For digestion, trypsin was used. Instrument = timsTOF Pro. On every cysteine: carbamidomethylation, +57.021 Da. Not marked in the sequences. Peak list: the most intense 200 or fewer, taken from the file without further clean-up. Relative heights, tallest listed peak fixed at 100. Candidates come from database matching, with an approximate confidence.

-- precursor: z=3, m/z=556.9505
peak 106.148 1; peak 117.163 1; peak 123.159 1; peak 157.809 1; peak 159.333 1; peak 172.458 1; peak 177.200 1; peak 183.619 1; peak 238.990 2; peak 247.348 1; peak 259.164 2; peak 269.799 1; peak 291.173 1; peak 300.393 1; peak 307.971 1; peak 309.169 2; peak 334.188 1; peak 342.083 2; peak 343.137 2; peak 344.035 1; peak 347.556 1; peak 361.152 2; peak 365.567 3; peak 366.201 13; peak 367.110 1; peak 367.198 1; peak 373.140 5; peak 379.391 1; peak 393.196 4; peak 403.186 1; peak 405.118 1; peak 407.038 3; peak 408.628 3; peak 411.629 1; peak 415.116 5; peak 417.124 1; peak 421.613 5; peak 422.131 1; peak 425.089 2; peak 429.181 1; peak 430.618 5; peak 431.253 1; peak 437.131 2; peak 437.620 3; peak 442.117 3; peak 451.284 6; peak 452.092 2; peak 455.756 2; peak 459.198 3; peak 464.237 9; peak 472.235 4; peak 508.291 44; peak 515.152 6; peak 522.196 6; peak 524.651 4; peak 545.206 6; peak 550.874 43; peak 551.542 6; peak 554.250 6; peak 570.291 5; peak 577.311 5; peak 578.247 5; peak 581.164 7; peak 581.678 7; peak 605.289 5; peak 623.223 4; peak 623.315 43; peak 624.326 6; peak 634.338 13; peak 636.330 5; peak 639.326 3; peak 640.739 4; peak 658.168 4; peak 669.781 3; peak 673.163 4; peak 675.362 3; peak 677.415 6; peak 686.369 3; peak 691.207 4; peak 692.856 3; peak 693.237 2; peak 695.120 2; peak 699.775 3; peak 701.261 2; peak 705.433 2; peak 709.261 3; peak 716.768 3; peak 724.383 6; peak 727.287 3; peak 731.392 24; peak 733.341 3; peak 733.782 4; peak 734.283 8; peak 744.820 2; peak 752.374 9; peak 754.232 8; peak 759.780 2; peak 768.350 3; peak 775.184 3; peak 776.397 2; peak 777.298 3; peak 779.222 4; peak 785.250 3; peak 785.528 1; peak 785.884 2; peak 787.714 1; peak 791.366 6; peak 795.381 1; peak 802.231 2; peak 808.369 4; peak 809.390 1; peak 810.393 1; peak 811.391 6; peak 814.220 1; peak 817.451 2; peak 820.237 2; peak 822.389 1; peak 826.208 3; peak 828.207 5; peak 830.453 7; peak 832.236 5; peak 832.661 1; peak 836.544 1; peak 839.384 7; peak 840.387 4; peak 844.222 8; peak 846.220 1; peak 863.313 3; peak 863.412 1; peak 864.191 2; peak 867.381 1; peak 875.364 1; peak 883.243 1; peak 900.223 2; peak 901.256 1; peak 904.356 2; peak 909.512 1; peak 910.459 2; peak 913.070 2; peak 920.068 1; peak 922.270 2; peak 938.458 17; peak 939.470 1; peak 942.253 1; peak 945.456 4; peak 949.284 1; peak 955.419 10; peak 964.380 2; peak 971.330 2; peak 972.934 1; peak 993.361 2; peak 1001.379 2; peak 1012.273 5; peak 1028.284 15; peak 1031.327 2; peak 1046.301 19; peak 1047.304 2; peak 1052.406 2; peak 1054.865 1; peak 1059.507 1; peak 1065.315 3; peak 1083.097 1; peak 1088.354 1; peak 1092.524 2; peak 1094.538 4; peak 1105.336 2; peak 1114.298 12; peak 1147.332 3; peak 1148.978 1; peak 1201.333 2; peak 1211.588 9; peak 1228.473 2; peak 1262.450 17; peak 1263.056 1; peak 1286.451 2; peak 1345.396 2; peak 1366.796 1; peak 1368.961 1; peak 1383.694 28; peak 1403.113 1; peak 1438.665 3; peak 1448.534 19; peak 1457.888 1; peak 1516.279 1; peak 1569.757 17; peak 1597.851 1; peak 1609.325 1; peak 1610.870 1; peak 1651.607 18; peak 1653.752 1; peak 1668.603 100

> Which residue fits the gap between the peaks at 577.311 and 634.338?
That is a gap of 57.027, so it matches glycine (G) (residue mass 57.021).

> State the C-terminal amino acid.
R (arginine).

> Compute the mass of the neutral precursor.
M = (m/z − 1.00728) × 3 = 1667.830 Da.

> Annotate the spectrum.
- y13, 1383.694
- y7, 731.392
- y14, 1569.757
- b8, 938.458
- y7^2, 366.201
- y6, 634.338
- y4, 464.237
- b7, 839.384
- y8, 830.453
- a7, 811.391
- y5, 577.311
- y3, 393.196
- b7+i, 840.387
- b10, 1092.524
- y14-H2O^2, 776.397
- a8, 910.459
- y10-NH3, 1059.507

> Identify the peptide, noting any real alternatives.
VWLGHMDVPGLAMSR [99%]

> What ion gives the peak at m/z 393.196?
The signal at m/z 393.196 is annotated y3: the last 3 residues (MSR), charge 1+.